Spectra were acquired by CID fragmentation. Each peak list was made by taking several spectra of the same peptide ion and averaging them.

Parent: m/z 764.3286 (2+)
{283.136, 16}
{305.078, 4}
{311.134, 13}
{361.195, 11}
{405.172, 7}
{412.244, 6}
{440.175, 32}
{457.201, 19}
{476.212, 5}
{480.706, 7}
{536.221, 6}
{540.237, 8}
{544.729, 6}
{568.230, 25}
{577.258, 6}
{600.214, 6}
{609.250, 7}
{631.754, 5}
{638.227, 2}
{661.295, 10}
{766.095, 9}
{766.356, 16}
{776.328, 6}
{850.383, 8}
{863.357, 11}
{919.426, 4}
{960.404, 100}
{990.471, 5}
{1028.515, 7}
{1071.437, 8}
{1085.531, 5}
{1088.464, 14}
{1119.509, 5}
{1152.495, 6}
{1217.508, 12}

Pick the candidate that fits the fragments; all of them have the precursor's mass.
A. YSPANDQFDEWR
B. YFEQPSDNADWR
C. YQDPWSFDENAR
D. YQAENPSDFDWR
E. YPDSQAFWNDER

Option B, YFEQPSDNADWR.

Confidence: 0.99
Peak assignments:
283.136	a2
311.134	b2
361.195	y2
405.172	int FEQ
440.175	b3
476.212	y3
480.706	y8 2+
536.221	y9-NH3 2+
540.237	a4
544.729	y9 2+
568.230	b4
600.214	int PSDNAD
609.250	y10 2+
661.295	y5
776.328	y6
863.357	y7
960.404	y8
1071.437	y9-NH3
1088.464	y9
1217.508	y10